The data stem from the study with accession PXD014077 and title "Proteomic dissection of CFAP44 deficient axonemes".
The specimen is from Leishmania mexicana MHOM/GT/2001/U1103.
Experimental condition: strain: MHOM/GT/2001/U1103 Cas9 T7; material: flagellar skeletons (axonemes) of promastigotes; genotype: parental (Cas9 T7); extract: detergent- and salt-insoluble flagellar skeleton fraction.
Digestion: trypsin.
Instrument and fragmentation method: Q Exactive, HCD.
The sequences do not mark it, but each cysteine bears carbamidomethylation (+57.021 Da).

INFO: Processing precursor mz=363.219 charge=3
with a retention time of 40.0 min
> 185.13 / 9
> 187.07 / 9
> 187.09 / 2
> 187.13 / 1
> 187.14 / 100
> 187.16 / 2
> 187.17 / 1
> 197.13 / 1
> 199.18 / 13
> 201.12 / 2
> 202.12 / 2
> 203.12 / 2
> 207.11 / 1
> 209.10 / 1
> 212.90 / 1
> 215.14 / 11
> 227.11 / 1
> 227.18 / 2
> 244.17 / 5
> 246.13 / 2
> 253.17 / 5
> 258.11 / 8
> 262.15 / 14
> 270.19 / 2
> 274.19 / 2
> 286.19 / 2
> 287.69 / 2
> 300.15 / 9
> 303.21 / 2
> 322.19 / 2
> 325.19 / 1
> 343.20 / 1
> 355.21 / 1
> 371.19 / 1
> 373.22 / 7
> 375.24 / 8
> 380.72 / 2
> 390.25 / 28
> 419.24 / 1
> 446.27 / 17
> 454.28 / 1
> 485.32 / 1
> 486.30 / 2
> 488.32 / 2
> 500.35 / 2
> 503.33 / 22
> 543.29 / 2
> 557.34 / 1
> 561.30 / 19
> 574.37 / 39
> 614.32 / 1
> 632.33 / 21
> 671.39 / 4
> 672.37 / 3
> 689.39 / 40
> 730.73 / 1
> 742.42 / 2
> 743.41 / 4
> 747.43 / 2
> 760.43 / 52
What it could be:
1. TLIADALSRK (confidence 90%)
Formula: C47H86N14O15; Monoisotopic mass: 1086.6397 Da; Backbone bonds with an ion: 7 of 9; Protein: NAD-specific glutamate dehydrogenase (LMXM_15_1010, E9AQA0); Protein positions: 917-926; Species: Leishmania mexicana
Peak assignments: 303.21 -> y2 | 390.25 -> y3 | 503.33 -> y4 | 574.37 -> y5 | 287.69 -> y5++ | 689.39 -> y6 | 760.43 -> y7 | 380.72 -> y7++ | 215.14 -> b2 | 286.19 -> y2-NH3 | 373.22 -> y3-NH3 | 485.32 -> y4-H2O | 486.30 -> y4-NH3 | 557.34 -> y5-NH3 | 671.39 -> y6-H2O | 672.37 -> y6-NH3 | 742.42 -> y7-H2O | 743.41 -> y7-NH3 | 197.13 -> b2-H2O | 187.14 -> a2 | 185.13 -> int(IA) | 187.07 -> int(AD) | 199.18 -> int(LI-CO) | 201.12 -> int(LS) | 227.18 -> int(LI) | 258.11 -> int(ADA) | 300.15 -> int(IAD) | 371.19 -> int(IADA)